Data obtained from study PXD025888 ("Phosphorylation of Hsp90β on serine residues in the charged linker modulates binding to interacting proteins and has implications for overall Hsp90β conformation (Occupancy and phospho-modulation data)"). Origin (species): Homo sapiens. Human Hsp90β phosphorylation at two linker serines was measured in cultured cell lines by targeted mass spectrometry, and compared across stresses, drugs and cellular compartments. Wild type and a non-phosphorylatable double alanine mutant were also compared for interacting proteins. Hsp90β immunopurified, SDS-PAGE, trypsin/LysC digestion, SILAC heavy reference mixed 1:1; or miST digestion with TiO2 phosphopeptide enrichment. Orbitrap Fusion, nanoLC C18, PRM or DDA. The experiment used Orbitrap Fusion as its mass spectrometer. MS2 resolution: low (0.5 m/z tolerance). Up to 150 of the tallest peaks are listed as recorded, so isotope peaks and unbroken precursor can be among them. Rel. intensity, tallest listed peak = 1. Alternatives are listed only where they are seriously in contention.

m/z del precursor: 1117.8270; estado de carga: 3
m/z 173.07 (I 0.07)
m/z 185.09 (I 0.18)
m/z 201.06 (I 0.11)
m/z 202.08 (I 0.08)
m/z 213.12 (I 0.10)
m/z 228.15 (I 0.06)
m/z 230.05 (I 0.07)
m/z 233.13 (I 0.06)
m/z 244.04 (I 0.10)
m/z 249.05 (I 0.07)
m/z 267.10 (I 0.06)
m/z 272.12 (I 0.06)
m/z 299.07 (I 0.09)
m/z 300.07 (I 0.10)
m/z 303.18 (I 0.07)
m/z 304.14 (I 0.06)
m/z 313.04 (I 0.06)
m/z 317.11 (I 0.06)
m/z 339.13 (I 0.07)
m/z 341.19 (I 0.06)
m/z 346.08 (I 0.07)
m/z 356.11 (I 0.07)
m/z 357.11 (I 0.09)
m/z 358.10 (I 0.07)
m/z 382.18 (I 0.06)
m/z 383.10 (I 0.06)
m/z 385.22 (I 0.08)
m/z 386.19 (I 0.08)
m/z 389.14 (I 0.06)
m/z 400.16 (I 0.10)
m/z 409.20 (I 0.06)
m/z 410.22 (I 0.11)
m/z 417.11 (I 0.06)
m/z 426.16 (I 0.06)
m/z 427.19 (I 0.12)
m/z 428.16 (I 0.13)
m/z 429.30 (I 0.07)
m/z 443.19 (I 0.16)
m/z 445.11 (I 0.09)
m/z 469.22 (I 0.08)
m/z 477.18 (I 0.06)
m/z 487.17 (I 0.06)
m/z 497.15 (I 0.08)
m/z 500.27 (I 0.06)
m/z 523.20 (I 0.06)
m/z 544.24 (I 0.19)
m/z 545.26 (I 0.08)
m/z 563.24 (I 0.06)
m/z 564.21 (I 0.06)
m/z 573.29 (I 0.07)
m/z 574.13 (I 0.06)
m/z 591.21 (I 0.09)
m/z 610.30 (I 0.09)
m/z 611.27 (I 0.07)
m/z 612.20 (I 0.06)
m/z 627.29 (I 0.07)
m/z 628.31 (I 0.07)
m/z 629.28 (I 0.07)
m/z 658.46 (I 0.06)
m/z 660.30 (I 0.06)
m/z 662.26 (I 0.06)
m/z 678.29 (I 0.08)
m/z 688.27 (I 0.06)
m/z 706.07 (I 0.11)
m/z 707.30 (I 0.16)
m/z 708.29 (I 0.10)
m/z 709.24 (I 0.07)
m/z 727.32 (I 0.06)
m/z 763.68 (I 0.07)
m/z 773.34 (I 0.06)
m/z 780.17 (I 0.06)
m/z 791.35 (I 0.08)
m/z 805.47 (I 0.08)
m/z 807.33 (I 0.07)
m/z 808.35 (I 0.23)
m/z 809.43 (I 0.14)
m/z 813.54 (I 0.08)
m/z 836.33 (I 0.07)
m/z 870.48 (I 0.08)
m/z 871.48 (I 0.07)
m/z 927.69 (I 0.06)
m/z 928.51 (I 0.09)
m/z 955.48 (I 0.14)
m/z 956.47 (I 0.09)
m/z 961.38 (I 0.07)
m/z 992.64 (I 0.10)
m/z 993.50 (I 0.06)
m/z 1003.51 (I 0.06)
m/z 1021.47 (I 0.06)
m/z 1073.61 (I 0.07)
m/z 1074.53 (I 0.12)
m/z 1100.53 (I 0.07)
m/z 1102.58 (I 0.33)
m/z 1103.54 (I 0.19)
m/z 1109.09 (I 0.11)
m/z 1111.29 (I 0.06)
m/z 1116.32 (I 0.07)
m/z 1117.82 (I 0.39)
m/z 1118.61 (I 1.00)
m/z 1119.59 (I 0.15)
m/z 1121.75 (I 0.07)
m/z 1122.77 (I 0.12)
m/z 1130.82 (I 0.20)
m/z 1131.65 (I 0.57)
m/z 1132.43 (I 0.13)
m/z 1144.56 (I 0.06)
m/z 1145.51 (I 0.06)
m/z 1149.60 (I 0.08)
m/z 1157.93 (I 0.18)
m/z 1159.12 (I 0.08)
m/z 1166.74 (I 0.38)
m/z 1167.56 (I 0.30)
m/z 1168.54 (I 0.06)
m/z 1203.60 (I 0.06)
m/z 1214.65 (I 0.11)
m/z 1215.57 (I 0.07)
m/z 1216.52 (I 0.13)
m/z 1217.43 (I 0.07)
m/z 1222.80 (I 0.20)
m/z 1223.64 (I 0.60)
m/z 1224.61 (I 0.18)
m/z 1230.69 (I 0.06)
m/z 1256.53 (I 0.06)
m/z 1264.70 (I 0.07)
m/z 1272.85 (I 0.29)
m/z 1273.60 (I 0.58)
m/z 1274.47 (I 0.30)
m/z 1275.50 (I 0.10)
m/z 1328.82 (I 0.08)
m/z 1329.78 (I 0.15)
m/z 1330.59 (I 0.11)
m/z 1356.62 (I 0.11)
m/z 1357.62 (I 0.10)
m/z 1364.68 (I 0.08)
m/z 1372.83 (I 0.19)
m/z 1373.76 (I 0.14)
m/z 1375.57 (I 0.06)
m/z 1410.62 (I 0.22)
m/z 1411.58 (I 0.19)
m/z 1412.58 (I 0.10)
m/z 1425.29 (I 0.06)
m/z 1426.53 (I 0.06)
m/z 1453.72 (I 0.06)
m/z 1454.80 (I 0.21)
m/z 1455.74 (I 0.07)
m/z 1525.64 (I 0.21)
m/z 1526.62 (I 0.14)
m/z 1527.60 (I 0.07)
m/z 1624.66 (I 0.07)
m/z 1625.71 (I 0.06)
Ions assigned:
185.09,y1 +R[Label:13C(6)15N(4)]
386.19,y4 +SGG
443.19,y5 +G
544.24,y6 +T
707.30,y7 +Y
955.48,y9 +FT
1216.52,y11 +NF
1273.60,y12 +G
1410.62,y13 +H
1525.64,y14 +D
1624.66,y15 +V
870.48,y16(2+) +D
992.64,y18(2+) +ED
1130.82,y21(2+) +GGY
1166.74,y22(2+) +A
1222.80,y23(2+) +L
1372.83,y26(2+) +SLV
317.11,b3 +SND
445.11,b5 +GA
426.16,y5-NH3
1256.53,y12-NH3
300.07,b3-NH3
356.11,b4-H2O
357.11,b4-NH3
428.16,b5-NH3
591.21,b6-NH3
299.07,y3 or b3-H2O
791.35,y8-NH3 or b8-NH3
808.35,y8 or b8
1102.58,y10 or y20(2+)
1272.85,y24(2+) or b24(2+)
545.26,y6 M+1
708.29,y7 M+1
956.47,y9 M+1
1217.43,y11 M+1
1274.47,y12 M+1
1411.58,y13 M+1
1526.62,y14 M+1
1625.71,y15 M+1
Match: SNDGAYSLVLAGGYEDDVDHGNFFTYTGSGGR[Label:13C(6)15N(4)]
Conf.: very high
Bonds covered: 19 of 31 | Precursor neutral mass: 3350.459 Da